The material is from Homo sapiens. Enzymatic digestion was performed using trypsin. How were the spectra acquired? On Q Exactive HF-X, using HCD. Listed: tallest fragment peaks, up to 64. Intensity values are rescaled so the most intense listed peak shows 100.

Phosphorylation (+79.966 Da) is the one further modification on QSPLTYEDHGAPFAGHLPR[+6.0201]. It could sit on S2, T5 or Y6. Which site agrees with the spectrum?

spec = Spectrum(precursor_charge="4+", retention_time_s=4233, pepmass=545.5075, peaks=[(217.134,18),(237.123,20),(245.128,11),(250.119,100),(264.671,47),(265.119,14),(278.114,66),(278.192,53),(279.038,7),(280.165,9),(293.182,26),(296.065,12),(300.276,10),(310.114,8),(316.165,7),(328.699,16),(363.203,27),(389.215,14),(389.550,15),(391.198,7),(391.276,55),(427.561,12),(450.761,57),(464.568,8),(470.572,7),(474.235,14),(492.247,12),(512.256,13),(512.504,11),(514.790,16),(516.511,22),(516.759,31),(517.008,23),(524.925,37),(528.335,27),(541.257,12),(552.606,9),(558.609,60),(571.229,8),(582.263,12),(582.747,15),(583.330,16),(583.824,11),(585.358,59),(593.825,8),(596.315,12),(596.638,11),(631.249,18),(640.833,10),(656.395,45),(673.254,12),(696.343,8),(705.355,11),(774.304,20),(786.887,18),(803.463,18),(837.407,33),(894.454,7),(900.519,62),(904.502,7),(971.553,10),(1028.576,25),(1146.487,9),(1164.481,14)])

b2 at 296.065, y15 3+ at 558.609 and y15 2+ at 837.407 can be matched with the modification on S2, but not with it on T5. With the modification on S2 there is a fit to y14 3+ at 524.925, y15 3+ at 558.609 and y15 2+ at 837.407; with it on Y6 there is not. The modification resides on S2; written in full, QS[+79.9663]PLTYEDHGAPFAGHLPR[+6.0201].

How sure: high
Peaks accounted for:
217.134	internal PF-CO
237.123	internal TY-CO
245.128	internal PF
264.671	y4 2+
265.119	internal TY
278.192	y2
279.038	b2-NH3
293.182	y5 2+
296.065	b2
310.114	internal DHG
316.165	internal APF
328.699	y6 2+
389.215	y11 3+
389.550	y11 3+ 13C
391.276	y3
427.561	y12 3+
450.761	y8 2+
470.572	y13 3+
514.790	y10 2+
524.925	y14 3+
528.335	y4
541.257	prec-NH3 4+
558.609	y15 3+
585.358	y5
631.249	b11-H2O 2+
640.833	y12 2+
656.395	y6
696.343	y13-H2O 2+
705.355	y13 2+
786.887	y14 2+
803.463	y7
837.407	y15 2+
900.519	y8
971.553	y9
1028.576	y10